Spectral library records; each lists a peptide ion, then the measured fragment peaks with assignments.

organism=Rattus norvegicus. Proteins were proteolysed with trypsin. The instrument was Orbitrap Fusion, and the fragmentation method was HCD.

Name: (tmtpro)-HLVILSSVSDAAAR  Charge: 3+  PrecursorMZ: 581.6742
(120.081,3)
(139.112,2)
(158.092,5) y1-NH3
(159.113,2) internal SV-CO
(175.119,15) y1
(185.165,5) internal LV-CO
(187.108,2) internal SV
(199.181,4) internal IL-CO
(201.123,3) internal LS
(207.643,7)
(213.160,3) internal LV
(221.139,1)
(221.640,17) b1(2+)
(227.175,2) internal IL
(229.129,5) y2-NH3
(230.170,4)
(246.156,2) y2
(248.194,2)
(256.129,3)
(264.185,6)
(274.103,4) internal SDA
(277.681,3)
(278.182,51) b2(2+)
(300.166,3) y3-NH3
(305.214,7) intact tag
(313.217,2)
(313.719,33)
(317.193,2) y3
(323.225,3)
(327.215,2)
(327.716,41) b3(2+)
(345.140,3) internal SDAA
(370.261,6)
(371.204,2) y4-NH3
(384.258,11) b4(2+)
(388.230,41) y4
(414.278,14) a1
(416.178,2)
(424.218,21)
(425.231,1)
(426.234,41)
(441.270,6)
(442.273,100) b1
(451.320,5)
(503.257,5) y5
(527.363,5) a2
(554.354,2)
(555.357,48) b2
(564.338,3)
(573.263,2) y6-NH3
(590.289,17) y6
(626.431,4) a3
(654.426,31) b3
(689.357,8) y7
(705.425,3)
(723.436,3)
(767.511,4) b4
(776.390,12) y8
(793.471,2)
(845.410,2) y9-H2O
(863.422,25) y9
(958.493,3) y10-H2O
(976.506,9) y10
(1089.590,4) y11
Conf.: very high